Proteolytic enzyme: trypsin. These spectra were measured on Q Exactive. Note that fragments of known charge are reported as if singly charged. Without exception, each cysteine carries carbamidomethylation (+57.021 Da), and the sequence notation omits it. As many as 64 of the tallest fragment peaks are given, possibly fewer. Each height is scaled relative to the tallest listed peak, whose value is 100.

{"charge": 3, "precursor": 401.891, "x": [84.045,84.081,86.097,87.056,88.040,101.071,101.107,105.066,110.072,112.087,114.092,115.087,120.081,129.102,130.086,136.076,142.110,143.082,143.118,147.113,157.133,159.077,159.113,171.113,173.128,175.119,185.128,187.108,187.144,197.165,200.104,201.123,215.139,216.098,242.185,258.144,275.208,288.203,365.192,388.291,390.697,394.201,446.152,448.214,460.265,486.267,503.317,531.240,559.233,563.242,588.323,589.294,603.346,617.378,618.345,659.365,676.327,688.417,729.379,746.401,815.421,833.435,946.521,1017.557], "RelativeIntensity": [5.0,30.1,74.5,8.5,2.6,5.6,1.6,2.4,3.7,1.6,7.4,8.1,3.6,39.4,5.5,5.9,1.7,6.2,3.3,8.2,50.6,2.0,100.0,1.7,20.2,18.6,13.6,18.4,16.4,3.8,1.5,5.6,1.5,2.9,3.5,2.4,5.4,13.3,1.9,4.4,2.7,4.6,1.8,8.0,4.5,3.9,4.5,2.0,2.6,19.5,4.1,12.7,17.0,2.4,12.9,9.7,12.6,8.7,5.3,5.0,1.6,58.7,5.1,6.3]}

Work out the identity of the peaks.
a2 at 159.113 | imm. L/I at 86.097 | y7 at 833.435 | internal AL-28 at 157.133 | y1-18 at 129.102 | imm. K-17 at 84.081 | internal LS-28 at 173.128 | b2 at 187.108 | internal AL at 185.128 | y5 at 618.345 | y1 at 147.113 | y9 at 1017.557 | imm. Q at 101.071 | internal LS at 201.123 | y1-17 at 130.086 | y2 at 275.208 | y6-17 at 729.379 | y8 at 946.521 | y6 at 746.401 | imm. Q-17 at 84.045 | y4 at 503.317 | y3 at 388.291 | internal LK at 242.185 | internal VA-28 at 143.118 | internal SQ at 216.098 | imm. D at 88.040 | b3 at 258.144 | y6-17^2+ at 365.192 | internal SQDD at 446.152 | internal VA at 171.113 | imm. K at 101.107 | y7-18 at 815.421

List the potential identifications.
SVALSQDDLKK
Match confidence: almost certain
Other possibilities: none

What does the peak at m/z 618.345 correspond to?
m/z 618.345 is due to y5, that is, the last 5 residues (DDLKK), charge 1+.